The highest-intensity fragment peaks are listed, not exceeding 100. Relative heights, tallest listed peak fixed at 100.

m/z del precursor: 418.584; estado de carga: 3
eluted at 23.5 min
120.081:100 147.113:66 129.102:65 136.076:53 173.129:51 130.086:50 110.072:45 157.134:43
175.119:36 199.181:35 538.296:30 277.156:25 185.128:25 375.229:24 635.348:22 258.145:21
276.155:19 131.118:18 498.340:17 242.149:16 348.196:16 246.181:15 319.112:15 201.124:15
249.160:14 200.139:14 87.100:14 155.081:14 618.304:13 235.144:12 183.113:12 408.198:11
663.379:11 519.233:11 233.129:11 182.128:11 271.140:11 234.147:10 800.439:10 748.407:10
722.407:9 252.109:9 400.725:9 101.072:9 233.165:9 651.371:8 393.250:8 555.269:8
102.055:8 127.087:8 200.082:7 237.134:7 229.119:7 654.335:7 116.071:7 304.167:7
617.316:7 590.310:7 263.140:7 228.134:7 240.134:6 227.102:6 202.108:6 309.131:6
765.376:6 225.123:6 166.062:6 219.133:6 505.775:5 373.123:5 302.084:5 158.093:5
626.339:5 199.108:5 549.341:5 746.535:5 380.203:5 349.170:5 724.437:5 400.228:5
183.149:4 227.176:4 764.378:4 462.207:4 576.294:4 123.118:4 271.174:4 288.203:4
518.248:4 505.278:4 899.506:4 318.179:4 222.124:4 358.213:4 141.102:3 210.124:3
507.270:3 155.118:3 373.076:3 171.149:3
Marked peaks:
y1 +K: 147.113
y2 +V: 246.181
y3 +F: 393.250
y5 +GV: 549.341
y6 +N: 663.379
y7 +H: 800.439
y7^2: 400.725
y8 +V: 899.506
b2 +LL: 227.176
y1-H2O: 129.102
y1-NH3: 130.086
y9-NH3^2: 505.775
a2: 199.181
int NGV: 271.140
int GVF: 304.167
int HNG: 309.131
int VHNG: 408.198
Imm-Q: 101.072
Imm-H: 110.072
Imm-F: 120.081
Candidate sequences: {"LLQVHNGVFVK": 0.99}
Chemical formula: C59H96N16O14; Monoisotopic mass: 1252.7292 Da; Explained intensity: 35%; Bonds covered: 8 of 10; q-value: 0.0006; Source protein: 60S ribosomal protein L7, putative (PF3D7_0307200, O97250); Taxon: Plasmodium falciparum

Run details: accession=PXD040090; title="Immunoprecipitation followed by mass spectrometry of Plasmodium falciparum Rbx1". The sample derives from Plasmodium falciparum 3D7. The sample: genotype: episomal PfRbx1-myc expression; treatment: Myc-Trap immunoprecipitation; extract: anti-Myc immunoprecipitate eluate. The proteins were cleaved with trypsin. Which instrument and fragmentation? Q Exactive HF and HCD.